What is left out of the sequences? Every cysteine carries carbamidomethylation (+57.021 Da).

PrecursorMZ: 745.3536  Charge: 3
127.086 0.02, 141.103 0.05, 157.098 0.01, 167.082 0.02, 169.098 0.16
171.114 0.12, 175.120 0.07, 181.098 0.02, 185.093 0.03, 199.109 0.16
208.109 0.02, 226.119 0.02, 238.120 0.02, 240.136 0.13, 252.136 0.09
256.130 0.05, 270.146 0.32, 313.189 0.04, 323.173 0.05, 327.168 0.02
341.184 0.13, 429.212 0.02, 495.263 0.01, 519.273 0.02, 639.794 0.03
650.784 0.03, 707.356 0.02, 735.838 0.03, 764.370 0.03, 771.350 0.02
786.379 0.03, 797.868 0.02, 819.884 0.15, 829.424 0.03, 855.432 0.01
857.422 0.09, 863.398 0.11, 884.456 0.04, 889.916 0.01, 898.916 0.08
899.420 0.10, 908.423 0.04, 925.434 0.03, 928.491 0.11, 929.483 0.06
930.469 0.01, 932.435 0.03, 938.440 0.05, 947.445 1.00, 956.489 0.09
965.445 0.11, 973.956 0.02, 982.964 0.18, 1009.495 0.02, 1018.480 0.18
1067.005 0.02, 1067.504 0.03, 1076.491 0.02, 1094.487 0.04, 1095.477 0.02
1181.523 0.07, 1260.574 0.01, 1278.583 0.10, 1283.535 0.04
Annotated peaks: nothing assigned
Ranking: no confident match
Neutral mass: 2233.039 Da

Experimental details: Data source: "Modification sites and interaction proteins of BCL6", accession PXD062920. The biological material was derived from Homo sapiens. BCL6 immunoprecipitation, gel band excision, in-gel trypsin digestion; LC-MS/MS on Orbitrap Fusion Lumos. Recorded for this sample: material: BCL6 immunocomplex gel band; extract: BCL6 immunoprecipitation, in-gel trypsin digest; treatment: bait: BCL6. Proteins were cut into peptides with trypsin. Acquisition: HCD on Orbitrap Fusion Lumos.